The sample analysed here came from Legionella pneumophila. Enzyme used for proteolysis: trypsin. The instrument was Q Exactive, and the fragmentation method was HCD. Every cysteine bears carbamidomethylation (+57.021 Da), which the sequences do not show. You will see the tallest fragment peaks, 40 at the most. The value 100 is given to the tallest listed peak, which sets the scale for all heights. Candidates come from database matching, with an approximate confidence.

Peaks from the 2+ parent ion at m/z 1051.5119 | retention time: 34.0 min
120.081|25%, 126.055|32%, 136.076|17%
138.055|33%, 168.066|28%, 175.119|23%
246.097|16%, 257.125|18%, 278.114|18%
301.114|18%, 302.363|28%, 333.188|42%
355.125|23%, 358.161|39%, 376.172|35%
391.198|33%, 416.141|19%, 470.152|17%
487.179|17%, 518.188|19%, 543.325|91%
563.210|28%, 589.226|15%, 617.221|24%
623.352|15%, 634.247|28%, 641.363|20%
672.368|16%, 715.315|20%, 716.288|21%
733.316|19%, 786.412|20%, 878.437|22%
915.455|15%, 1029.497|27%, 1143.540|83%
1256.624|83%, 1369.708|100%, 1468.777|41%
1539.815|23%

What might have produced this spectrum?
FDDNAAVLLNNQ(deam)NEPIGTR (confidence 95%)

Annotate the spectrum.
ion	m/z
y1	175.119
y3	333.188
y5	543.325
y6	672.368
y7	786.412
y8	915.455
y9	1029.497
y10	1143.540
y11	1256.624
y12	1369.708
y13	1468.777
y14	1539.815
b5	563.210
b6	634.247
b7	733.316
b6-NH3	617.221
b7-NH3	716.288
int. NAA	257.125
int. DNA	301.114
int. DDNA	416.141
int. NQ(deam)NE	487.179
F immonium	120.081